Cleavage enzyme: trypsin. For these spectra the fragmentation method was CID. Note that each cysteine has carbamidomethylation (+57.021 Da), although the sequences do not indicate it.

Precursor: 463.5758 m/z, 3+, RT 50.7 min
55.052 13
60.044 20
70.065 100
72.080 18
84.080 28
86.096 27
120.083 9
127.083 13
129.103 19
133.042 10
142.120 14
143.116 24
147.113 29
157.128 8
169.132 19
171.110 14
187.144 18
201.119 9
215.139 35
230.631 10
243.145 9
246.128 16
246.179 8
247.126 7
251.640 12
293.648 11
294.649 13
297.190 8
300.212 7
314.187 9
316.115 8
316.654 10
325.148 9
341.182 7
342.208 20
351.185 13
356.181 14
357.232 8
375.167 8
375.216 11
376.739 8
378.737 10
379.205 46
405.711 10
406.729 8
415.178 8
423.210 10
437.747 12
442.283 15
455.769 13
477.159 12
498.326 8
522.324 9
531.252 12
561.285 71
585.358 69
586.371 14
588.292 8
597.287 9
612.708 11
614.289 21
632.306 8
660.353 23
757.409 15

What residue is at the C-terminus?
Lysine, written K.

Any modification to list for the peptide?
No reportable modification.

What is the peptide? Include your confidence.
LTCIGSPVADEVK (very strong)

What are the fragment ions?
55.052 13 unknown
60.044 20 Imm-S
70.065 100 Imm-P
72.080 18 Imm-V
84.080 28 Imm-K-NH3
86.096 27 Imm-L/I
120.083 9 unknown
127.083 13 unknown
129.103 19 y1-H2O
133.042 10 Imm-C(cam)
142.120 14 unknown
143.116 24 unknown
147.113 29 y1
157.128 8 unknown
169.132 19 unknown
171.110 14 unknown
187.144 18 a2
201.119 9 unknown
215.139 35 b2
230.631 10 unknown
243.145 9 unknown
246.128 16 unknown
246.179 8 y2
247.126 7 unknown
251.640 12 unknown
293.648 11 unknown
294.649 13 unknown
297.190 8 unknown
300.212 7 unknown
314.187 9 unknown
316.115 8 ADE internal
316.654 10 unknown
325.148 9 unknown
341.182 7 GSPV internal
342.208 20 unknown
351.185 13 unknown
356.181 14 unknown
357.232 8 unknown
375.167 8 b3
375.216 11 unknown
376.739 8 unknown
378.737 10 unknown
379.205 46 y7 2+
405.711 10 unknown
406.729 8 unknown
415.178 8 VADE internal
423.210 10 unknown
437.747 12 unknown
442.283 15 unknown
455.769 13 unknown
477.159 12 unknown
498.326 8 unknown
522.324 9 unknown
531.252 12 unknown
561.285 71 y5
585.358 69 unknown
586.371 14 unknown
588.292 8 unknown
597.287 9 unknown
612.708 11 unknown
614.289 21 b6-H2O
632.306 8 b6
660.353 23 y6
757.409 15 y7

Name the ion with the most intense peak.
The m/z 70.065 peak is Imm-P, meaning the immonium ion of proline.